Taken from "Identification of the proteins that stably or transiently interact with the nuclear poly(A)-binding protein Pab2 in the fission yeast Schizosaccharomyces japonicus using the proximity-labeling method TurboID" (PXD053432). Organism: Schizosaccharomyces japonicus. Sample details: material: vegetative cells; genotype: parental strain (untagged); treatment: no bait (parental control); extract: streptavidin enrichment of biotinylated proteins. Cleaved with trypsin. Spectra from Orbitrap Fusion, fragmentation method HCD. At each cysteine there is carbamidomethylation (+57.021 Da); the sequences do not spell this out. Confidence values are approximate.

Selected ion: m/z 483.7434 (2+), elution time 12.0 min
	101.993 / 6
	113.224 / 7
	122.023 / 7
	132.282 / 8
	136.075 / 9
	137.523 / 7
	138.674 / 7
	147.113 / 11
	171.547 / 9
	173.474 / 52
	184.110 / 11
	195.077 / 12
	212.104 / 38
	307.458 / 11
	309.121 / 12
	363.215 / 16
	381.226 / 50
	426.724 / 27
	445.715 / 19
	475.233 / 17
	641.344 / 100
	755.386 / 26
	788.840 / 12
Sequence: NPNPYPHK, probability 0.99
Monoisotopic mass: 965.4719 Da; Precursor mass error: +0.3 ppm; Explained intensity: 69%; Backbone bonds with an ion: 5 of 7; Organism: Schizosaccharomyces japonicus; Order not fixed by the main ion series: P4-Y5, P6-H7
Peak identities:
* 641.344 = y5
* 381.226 = y3
* 212.104 = b2
* 426.724 = y7(2+)
* 755.386 = y6
* 475.233 = prec-NH3(2+)
* 363.215 = y3-H2O
* 309.121 = b3-NH3
* 195.077 = b2-NH3
* 147.113 = y1
* 184.110 = a2
* 136.075 = Imm-Y